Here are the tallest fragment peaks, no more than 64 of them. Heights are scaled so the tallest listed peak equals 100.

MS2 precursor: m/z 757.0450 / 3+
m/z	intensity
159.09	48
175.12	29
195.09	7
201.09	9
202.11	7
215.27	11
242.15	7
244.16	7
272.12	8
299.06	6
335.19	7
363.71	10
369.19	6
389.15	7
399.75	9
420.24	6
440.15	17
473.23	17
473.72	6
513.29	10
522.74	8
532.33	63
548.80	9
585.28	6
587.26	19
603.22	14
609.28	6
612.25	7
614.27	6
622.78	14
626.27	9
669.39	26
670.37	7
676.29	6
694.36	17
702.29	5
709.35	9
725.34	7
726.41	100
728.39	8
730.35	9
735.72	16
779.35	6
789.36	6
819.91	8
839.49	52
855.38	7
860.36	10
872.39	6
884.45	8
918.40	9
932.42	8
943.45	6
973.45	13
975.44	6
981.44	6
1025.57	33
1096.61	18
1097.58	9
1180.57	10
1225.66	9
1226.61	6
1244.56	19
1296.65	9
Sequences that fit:
- SGPM[Oxidation]NKGDGIAEAWLGHPIFR | almost certain
Mods: oxidation on M4; Chemical formula: C101H153N29O29S; Calculated monoisotopic mass: 2268.1110 Da; Organism: Ectocarpus siliculosus; Observed mass: 2268.113 Da; Residues the ladder does not order: S1-M4, N5-K6, G7-G9, P18-F20
Fragment matches:
726.41 y6
532.33 y4
839.49 y7
159.09 Imm-W
1025.57 y8
175.12 y1
669.39 y5
1244.56 b13
587.26 b12 2+
1096.61 y9
735.72 prec-CH4SO 3+
622.78 b13 2+
973.45 b10
363.71 y6 2+
860.36 b9
1180.57 b13-CH4SO
513.29 y8 2+
1225.66 y10
201.09 AE internal
548.80 y9 2+
819.91 y15 2+
272.12 AEA internal
522.74 b11 2+
335.19 y5 2+
389.15 b4
242.15 GIA internal
195.09 GH internal
614.27 b6-NH3
420.24 y7 2+

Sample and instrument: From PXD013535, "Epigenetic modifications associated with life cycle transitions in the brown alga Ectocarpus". Derived from Ectocarpus siliculosus. Recorded for this sample: strain: Ec32; material: histones from isolated nuclei; extract: acid-extracted histones, SDS-PAGE gel band, protease digest. The digesting enzyme was trypsin. The instrument in this experiment was Q Exactive HF-X; ions were fragmented by HCD.